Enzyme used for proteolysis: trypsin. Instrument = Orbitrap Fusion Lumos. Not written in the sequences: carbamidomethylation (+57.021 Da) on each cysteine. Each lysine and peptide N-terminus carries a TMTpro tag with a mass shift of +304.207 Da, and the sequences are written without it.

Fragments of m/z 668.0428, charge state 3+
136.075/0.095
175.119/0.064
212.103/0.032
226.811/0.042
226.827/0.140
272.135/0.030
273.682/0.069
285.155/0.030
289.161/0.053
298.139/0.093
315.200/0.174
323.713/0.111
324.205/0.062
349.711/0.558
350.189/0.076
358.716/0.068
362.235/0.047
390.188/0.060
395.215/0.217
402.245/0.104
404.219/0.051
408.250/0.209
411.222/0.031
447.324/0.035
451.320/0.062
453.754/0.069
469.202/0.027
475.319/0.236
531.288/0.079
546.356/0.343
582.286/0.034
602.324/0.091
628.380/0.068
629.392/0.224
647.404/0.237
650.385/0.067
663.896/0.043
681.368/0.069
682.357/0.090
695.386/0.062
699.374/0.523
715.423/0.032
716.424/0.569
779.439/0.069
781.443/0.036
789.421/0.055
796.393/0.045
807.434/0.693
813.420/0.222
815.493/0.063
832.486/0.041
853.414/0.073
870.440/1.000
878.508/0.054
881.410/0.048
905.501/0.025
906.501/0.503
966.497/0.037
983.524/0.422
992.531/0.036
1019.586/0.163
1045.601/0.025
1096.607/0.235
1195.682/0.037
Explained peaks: y(8) = 870.440; b(5) = 807.434; y(6) = 699.374; b(6) = 906.501; y(9) = 983.524; b(3) = 546.356; b(4) = 647.404; b(2) = 475.319; y(10) = 1096.607; b(4)-H2O = 629.392; y(7) = 813.420; b(7) = 1019.586; y(3) = 402.245; int. PAE = 298.139; y(5) = 602.324; y(4) = 531.288; y(6)++ = 350.189; y(8)-NH3 = 853.414; a(5) = 779.439; y(6)-H2O = 681.368; y(1) = 175.119; b(5)-H2O = 789.421; a(6) = 878.508; y(2) = 289.161; b(1) = 362.235; y(7)-NH3 = 796.393; y(9)-NH3 = 966.497; y(11) = 1195.682; a(2) = 447.324; int. NP = 212.103; int. PAEI = 411.222; y(2)-NH3 = 272.135; int. LGN = 285.155
Candidate: GIATCVLLGNPAEINR
Assignment confidence: almost certain, 99%
Molecular formula: C80[13C]7H149N23[15N]2O26S
Monoisotopic mass: 2001.1002 Da
Mass error: +3.2 ppm
Bonds covered: 15 of 15
Residues the ladder does not order: none